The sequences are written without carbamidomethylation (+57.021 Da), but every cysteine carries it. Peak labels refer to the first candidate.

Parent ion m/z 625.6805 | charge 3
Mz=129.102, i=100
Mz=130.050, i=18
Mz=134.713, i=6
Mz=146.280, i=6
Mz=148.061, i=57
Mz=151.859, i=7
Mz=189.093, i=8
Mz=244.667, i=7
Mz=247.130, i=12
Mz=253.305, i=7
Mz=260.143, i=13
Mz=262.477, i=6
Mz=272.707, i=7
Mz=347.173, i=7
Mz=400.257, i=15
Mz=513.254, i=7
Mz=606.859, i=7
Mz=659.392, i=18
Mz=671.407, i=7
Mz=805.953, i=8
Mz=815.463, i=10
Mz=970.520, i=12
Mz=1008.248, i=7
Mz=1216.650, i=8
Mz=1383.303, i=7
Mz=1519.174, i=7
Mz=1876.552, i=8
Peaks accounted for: 148.061: y1, 247.130: y2, 1216.650: y11, 260.143: b2, 347.173: b3, 659.392: b6, 606.859: b11++, 130.050: y1-H2O, 805.953: b15-H2O++, 400.257: int SAKL
Potential peptides: {"MKSAKLPQTVKTLSDVE": "90%"}
Monoisotopic mass: 1874.0183 Da | Share of listed intensity explained: 43% | Order not shown by the fragments: M1-K2, A4-L6, P7-K11, T12-D15

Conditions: Proteins were cut into peptides with Asp-N. Mass spectrometer: Orbitrap Exploris 480. Fragmentation method: HCD.